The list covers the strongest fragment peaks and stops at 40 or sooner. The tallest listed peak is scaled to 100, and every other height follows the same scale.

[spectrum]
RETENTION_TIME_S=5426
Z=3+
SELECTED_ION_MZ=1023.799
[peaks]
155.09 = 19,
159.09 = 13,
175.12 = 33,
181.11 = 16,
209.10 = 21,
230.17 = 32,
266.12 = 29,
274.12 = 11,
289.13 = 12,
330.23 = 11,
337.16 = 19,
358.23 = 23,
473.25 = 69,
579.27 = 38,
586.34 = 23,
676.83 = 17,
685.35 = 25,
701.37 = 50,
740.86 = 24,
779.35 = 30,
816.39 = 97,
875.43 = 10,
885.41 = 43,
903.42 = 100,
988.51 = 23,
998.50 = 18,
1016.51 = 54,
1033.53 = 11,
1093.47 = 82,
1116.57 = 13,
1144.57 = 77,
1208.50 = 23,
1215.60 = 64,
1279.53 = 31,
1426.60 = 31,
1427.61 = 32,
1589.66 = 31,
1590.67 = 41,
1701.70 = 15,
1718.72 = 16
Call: (tmt)-QDLDDSLQAHQYFADANEAESWMR - 99%
PTMs: a TMT 6/10/11-plex tag on the N-terminus
Formula: C129[13C]4H194N35[15N]O46S
Calculated mass: 3068.3773 Da
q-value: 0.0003
Precursor neutral mass: 3068.375 Da
Residues the ladder does not order: A16-E18, A19-E20, S21-M23
Fragment assignments: 175.12 [y1] | 579.27 [y4] | 779.35 [y6] | 1093.47 [y9] | 1208.50 [y10] | 1279.53 [y11] | 1426.60 [y12] | 1589.66 [y13] | 358.23 [b1] | 473.25 [b2] | 586.34 [b3] | 701.37 [b4] | 816.39 [b5] | 903.42 [b6] | 1016.51 [b7] | 1144.57 [b8] | 1215.60 [b9] | 676.83 [b10++] | 740.86 [b11++] | 289.13 [y2-NH3] | 885.41 [b6-H2O] | 998.50 [b7-H2O] | 330.23 [a1] | 875.43 [a6] | 988.51 [a7] | 1116.57 [a8] | 181.11 [internal-AH-CO] | 209.10 [internal-AH] | 266.12 [internal-HQ] | 274.12 [internal-SW] | 337.16 [internal-QAH] | 159.09 [imm(W)] | 230.17 [intact tag] | 1427.61 [y12 isotope] | 1590.67 [y13 isotope]

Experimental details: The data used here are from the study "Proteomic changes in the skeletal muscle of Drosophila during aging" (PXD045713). The sample originates from Drosophila melanogaster. Conditions of this sample: run type: fraction series; strain: w1118; material: thorax (skeletal muscle), male; mixed conditions: age 1 week and 8 weeks; fraction: 3. enzyme=trypsin. Acquisition: HCD on Orbitrap Fusion.